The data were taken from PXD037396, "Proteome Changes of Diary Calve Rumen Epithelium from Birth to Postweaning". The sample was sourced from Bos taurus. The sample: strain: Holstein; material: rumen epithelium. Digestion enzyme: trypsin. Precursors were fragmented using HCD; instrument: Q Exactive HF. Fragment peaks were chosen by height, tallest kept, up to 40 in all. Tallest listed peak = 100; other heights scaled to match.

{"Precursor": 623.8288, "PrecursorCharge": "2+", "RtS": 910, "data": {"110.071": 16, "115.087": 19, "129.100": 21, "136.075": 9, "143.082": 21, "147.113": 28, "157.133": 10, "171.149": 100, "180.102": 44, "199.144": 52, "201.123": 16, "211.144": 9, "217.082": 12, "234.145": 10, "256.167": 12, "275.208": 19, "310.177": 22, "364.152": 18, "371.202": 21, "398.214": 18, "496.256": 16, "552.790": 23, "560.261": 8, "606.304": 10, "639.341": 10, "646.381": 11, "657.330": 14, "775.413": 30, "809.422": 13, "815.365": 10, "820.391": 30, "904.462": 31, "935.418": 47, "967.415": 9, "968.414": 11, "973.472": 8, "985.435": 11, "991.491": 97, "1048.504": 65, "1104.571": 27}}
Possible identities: {"VVLDYNTAHSK": "almost certain"}
Modifications: none | Cleavages seen: 7 of 10 | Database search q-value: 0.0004 | From protein: E3 ubiquitin/ISG15 ligase TRIM25 (TRIM25, A6QLA8) | Location: 460-470 | Organism: Bos taurus | Precursor neutral mass: 1245.643 Da | Residues whose order the peaks leave open: N6-A8
Ions assigned:
110.071: immonium H
136.075: immonium Y
147.113: y1
171.149: a2
199.144: b2
234.145: y2
371.202: y3
657.330: y6
820.391: y7
935.418: y8
1048.504: y9
Probably co-isolated: AALSEEELEKK (2+), giving b2 143.082, b3 256.167, y2 275.208, y6 775.413, y7 904.462, y8 991.491, y9 1104.571